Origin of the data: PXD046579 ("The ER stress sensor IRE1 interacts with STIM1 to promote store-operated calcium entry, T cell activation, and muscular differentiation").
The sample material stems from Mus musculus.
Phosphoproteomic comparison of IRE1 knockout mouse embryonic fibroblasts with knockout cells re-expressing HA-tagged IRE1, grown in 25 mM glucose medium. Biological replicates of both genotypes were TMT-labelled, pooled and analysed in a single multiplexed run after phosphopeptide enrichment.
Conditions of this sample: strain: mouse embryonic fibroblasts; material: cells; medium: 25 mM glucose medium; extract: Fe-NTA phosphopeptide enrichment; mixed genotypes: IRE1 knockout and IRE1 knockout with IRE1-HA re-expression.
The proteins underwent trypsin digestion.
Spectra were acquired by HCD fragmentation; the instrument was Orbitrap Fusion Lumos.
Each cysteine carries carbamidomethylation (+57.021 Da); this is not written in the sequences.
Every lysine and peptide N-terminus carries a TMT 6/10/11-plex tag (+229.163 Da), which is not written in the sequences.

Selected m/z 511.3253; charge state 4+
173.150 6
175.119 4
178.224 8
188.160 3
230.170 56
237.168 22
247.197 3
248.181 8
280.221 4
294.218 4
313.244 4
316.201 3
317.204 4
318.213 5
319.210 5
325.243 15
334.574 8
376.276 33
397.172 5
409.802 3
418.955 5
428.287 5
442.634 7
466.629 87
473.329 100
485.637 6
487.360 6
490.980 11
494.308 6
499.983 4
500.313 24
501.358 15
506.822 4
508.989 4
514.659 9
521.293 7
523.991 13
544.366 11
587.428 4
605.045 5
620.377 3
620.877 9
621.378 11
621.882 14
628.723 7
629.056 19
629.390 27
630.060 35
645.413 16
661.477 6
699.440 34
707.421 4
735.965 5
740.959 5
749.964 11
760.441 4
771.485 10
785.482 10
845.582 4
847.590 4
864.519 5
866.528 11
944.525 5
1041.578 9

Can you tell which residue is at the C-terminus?
Lysine, i.e. K.

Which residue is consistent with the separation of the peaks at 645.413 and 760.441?
gap=115.028; residue=aspartate (D); residue mass=115.027

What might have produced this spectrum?
#1 KGKPPSDTAPK - 99%

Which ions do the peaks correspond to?
473.329: y2, 466.629: b7^3, 230.170: whole tag, 699.440: b7^2, 376.276: y1, 500.313: b8^3, 237.168: y2^2, 645.413: y4, 501.358: b3^2, 523.991: b9^3, 544.366: y3, 749.964: b8^2, 785.482: b9^2, 1041.578: y8, 334.574: b3^3, 521.293: y8^2, 397.172: internal PPSD, 428.287: b6^3, 740.959: b8-H2O^2, 944.525: y7, 506.822: parent-H2O^4, 587.428: b1, 294.218: b1^2, 760.441: y5

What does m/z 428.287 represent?
The peak at m/z 428.287 is assigned to b6^3, which represents the first 6 residues (KGKPPS), charge 3+.

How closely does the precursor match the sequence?
Error +0.7 ppm vs. calculated m/z 511.3250.

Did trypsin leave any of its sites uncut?
No cut occurred after K1, so the count is 1.